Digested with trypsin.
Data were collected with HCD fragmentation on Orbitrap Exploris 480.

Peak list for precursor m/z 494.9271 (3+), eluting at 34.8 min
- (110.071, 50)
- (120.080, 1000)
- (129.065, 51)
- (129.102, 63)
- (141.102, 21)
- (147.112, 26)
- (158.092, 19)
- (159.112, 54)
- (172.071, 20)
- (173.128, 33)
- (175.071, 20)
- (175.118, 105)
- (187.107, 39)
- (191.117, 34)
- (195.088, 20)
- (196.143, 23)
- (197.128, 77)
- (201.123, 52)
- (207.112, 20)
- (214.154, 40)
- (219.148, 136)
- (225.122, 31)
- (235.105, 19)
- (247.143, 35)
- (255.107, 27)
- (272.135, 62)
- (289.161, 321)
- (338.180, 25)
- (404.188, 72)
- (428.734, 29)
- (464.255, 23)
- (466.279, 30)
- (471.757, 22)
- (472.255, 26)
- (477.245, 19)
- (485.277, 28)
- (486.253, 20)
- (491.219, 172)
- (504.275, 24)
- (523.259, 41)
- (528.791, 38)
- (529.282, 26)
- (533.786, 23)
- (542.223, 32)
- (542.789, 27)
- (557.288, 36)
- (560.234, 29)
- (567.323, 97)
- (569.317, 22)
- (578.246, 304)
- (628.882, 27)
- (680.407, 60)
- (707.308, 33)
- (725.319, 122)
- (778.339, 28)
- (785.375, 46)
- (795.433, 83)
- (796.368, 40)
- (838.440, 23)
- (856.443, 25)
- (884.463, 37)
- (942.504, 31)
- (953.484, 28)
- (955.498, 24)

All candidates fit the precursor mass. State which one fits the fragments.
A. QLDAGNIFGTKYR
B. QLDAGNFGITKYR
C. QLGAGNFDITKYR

QLGAGNFDITKYR, option C. The b and y ions that match come to 4 for A, 5 for B and 9 for C.

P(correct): 99%
Peak labels: 120.080 (Imm-F); 158.092 (y1-NH3); 175.118 (y1); 214.154 (a2); 225.122 (b2-NH3); 338.180 (y2); 466.279 (y3); 471.757 (y7++); 472.255 (y7++ M+1); 523.259 (b6-H2O); 557.288 (y9++); 567.323 (y4); 680.407 (y5); 795.433 (y6); 942.504 (y7)
Probably co-isolated: FVGHTKDVLSVAFSSDNR [z=4] - 247.143 (b2); 289.161 (y2); 404.188 (y3); 491.219 (y4); 725.319 (y6); 884.463 (b8)